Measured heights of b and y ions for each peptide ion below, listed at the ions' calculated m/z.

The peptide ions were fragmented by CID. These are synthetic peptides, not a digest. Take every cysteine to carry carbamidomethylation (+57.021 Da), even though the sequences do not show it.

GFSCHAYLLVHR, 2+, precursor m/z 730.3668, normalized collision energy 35
(701.856,1000) "y11^2",
(871.515,160) "y7",
(800.478,150) "y6",
(628.322,130) "y10^2",
(524.330,110) "y4",
(589.219,110) "b5",
(637.414,110) "y5",
(1008.574,100) "y8",
(660.256,90) "b6",
(936.403,80) "b8",
(1148.556,80) "b10",
(411.246,70) "y3",
(584.806,70) "y9^2",
(1049.487,70) "b9",
(312.178,60) "y2",
(1285.615,60) "b11",
(504.791,50) "y8^2",
(643.311,40) "b11^2",
(823.319,40) "b7",
(412.163,20) "b7^2",
(452.160,20) "b4",
(525.247,20) "b9^2",
(574.781,20) "b10^2",
(1168.604,20) "y9",
(468.705,10) "b8^2"

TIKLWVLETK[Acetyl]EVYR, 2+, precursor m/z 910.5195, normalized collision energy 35
(1079.573,1000) "y8",
(803.454,810) "y12^2",
(1364.721,780) "y10",
(1178.642,610) "y9",
(966.489,570) "y7",
(837.446,430) "y6",
(741.466,370) "b6",
(736.399,310) "y5",
(1477.805,290) "y11",
(854.550,270) "b7",
(566.293,250) "y4",
(456.318,240) "b4",
(642.397,200) "b5",
(983.592,200) "b8",
(741.932,160) "b12^2",
(1084.640,150) "b9",
(1482.857,130) "b12",
(338.182,120) "y2",
(1254.746,90) "b10",
(1383.788,80) "b11",
(437.251,70) "y3",
(1645.920,70) "b13",
(343.234,60) "b3",
(427.779,40) "b7^2",
(859.996,30) "y13^2",
(627.876,20) "b10^2",
(1605.900,20) "y12",
(542.824,10) "b9^2",
(589.824,10) "y9^2"

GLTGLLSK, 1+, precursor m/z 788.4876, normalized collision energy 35
(442.266,1000) "b5",
(618.382,921) "y6",
(555.350,737) "b6",
(347.229,684) "y3",
(517.334,526) "y5",
(642.382,460) "b7",
(329.182,250) "b4",
(272.160,158) "b3",
(460.313,158) "y4",
(234.145,79) "y2",
(731.466,39) "y7"

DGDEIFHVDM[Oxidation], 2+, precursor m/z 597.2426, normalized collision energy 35
(664.276,1000) "y5",
(1028.432,410) "b9",
(777.360,400) "y6",
(530.209,370) "b5",
(517.208,340) "y4",
(913.405,290) "b8",
(417.125,170) "b4",
(814.337,160) "b7",
(281.080,130) "y2",
(677.278,130) "b6",
(906.403,130) "y7",
(288.083,110) "b3",
(380.149,100) "y3",
(511.218,50) "y8^2",
(539.729,40) "y9^2",
(1021.430,40) "y8",
(1078.451,30) "y9",
(389.184,20) "y6^2",
(514.720,20) "b9^2"

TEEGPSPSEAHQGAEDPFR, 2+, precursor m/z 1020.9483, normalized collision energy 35
(1622.656,1000) "b16",
(419.240,900) "y3",
(841.382,500) "y16^2",
(1440.650,440) "y13",
(791.368,330) "y7",
(905.903,290) "y17^2",
(1127.523,290) "y10",
(1056.486,280) "y9",
(1250.528,240) "b12",
(919.427,220) "y8",
(1122.470,220) "b11",
(812.871,180) "y15^2",
(720.829,150) "y13^2",
(1507.630,150) "b15",
(534.267,90) "y4",
(1256.565,80) "y11",
(1378.587,70) "b14",
(985.411,60) "b10",
(1343.597,60) "y12",
(1624.735,60) "y15",
(663.310,50) "y5",
(734.347,50) "y6",
(914.374,50) "b9",
(1307.550,50) "b13",
(764.345,30) "y14^2",
(1527.682,30) "y14",
(1866.778,30) "b18",
(601.246,20) "b6",
(970.424,20) "y18^2",
(1681.756,20) "y16",
(785.331,10) "b8"

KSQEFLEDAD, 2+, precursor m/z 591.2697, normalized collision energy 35
(524.751,1000) "b9^2",
(733.388,510) "b6",
(862.430,440) "b7",
(977.457,260) "b8",
(620.304,230) "b5",
(489.232,200) "b8^2",
(449.151,180) "y4",
(562.235,180) "y5",
(473.235,140) "b4",
(1048.495,140) "b9",
(709.304,110) "y6",
(431.719,100) "b7^2",
(320.109,90) "y3",
(205.082,50) "y2",
(838.346,50) "y7",
(344.193,30) "b3",
(216.134,10) "b2",
(367.198,10) "b6^2",
(966.405,10) "y8"

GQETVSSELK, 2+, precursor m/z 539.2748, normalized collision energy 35
(892.462,1000) "y8",
(563.304,710) "y5",
(763.420,610) "y7",
(186.087,250) "b2",
(515.246,250) "b5",
(662.372,220) "y6",
(315.130,200) "b3",
(476.271,150) "y4",
(931.437,120) "b9",
(260.197,90) "y2",
(602.278,80) "b6",
(416.178,70) "b4",
(389.239,50) "y3",
(818.353,40) "b8",
(510.764,30) "y9^2",
(689.310,20) "b7"

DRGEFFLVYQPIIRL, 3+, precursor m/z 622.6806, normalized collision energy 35
(557.853,1000) "y9^2",
(611.424,689) "y5",
(605.268,655) "b5",
(789.919,379) "b13^2",
(501.311,345) "y8^2",
(564.280,345) "b9^2",
(964.489,310) "b8",
(482.748,276) "b8^2",
(739.482,241) "y6",
(867.970,241) "b14^2",
(514.371,207) "y4",
(451.777,172) "y7^2",
(902.546,172) "y7",
(1001.614,172) "y8",
(433.214,138) "b7^2",
(865.420,138) "b7",
(229.603,103) "b4^2",
(288.203,103) "y2",
(306.216,69) "y5^2",
(401.287,69) "y3",
(458.199,69) "b4",
(733.377,69) "b12^2",
(370.245,34) "y6^2",
(628.309,34) "b10^2",
(676.835,34) "b11^2",
(752.336,34) "b6",
(769.443,34) "y12^2",
(876.004,34) "y14^2"

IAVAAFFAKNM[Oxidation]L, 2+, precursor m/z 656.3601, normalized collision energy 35
(590.813,1000) "b11^2",
(739.381,270) "y6",
(592.312,250) "y5",
(886.449,250) "y7",
(521.275,240) "y4",
(791.445,180) "b8",
(573.340,170) "b6",
(720.408,160) "b7",
(517.295,140) "b10^2",
(957.486,130) "y8",
(1033.583,130) "b10",
(919.540,120) "b9",
(426.271,80) "b5",
(1028.523,80) "y9",
(393.180,70) "y3",
(599.818,70) "y11^2",
(564.299,50) "y10^2",
(1180.618,40) "b11",
(279.137,30) "y2",
(284.197,30) "b3",
(355.234,30) "b4",
(460.274,30) "b9^2",
(1127.592,20) "y10"

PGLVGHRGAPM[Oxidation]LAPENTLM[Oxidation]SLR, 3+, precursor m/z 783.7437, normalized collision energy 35
(637.345,1000) "b13^2",
(1076.541,670) "y9",
(774.437,310) "b8",
(991.999,280) "y18^2",
(601.827,230) "b12^2",
(752.879,230) "y13^2",
(845.474,160) "b9",
(367.234,150) "b4",
(1041.533,140) "y19^2",
(538.774,130) "y9^2",
(1273.683,110) "b13",
(963.488,100) "y17^2",
(545.285,90) "b11^2",
(750.393,80) "b15^2",
(1147.578,60) "y10",
(736.402,50) "y6",
(850.445,50) "y7",
(942.527,50) "b10",
(979.488,50) "y8",
(574.292,40) "y10^2",
(635.354,40) "y5",
(717.415,40) "b7",
(1088.056,40) "b21^2",
(685.872,30) "b14^2",
(807.414,30) "b16^2",
(894.958,30) "y16^2",
(914.480,30) "b18^2",
(268.166,20) "b3",
(375.235,20) "y3",
(423.241,20) "b9^2",
(424.255,20) "b5",
(471.767,20) "b10^2",
(522.270,20) "y4",
(561.314,20) "b6",
(630.834,20) "y11^2",
(704.352,20) "y12^2",
(857.938,20) "b17^2",
(987.998,20) "b19^2",
(1126.586,20) "y21^2",
(1202.646,20) "b12",
(1260.662,20) "y11",
(816.908,10) "y15^2",
(1031.514,10) "b20^2",
(1089.562,10) "b11",
(1098.075,10) "y20^2"

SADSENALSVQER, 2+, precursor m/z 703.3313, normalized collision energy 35
(618.321,1000) "y5",
(731.405,500) "y6",
(916.485,410) "y8",
(432.220,360) "y3",
(531.289,240) "y4",
(788.342,240) "b8",
(624.297,230) "y11^2",
(802.442,210) "y7",
(675.258,190) "b7",
(490.178,80) "b5",
(974.443,80) "b10",
(1045.527,80) "y9",
(304.162,70) "y2",
(604.221,70) "b6",
(875.374,70) "b9",
(1102.501,50) "b11",
(1132.559,50) "y10",
(1231.544,40) "b12",
(274.103,30) "b3",
(566.783,30) "y10^2",
(361.135,20) "b4",
(659.815,20) "y12^2",
(1247.586,20) "y11"

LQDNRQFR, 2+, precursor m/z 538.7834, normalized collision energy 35
(360.699,1000) "y5^2",
(418.212,110) "y6^2",
(902.448,90) "b7",
(450.246,70) "y3",
(175.119,50) "y1",
(482.241,50) "y7^2",
(322.187,40) "y2",
(242.150,30) "b2",
(627.321,30) "b5",
(755.379,30) "b6",
(451.728,20) "b7^2",
(835.417,20) "y6",
(357.177,10) "b3"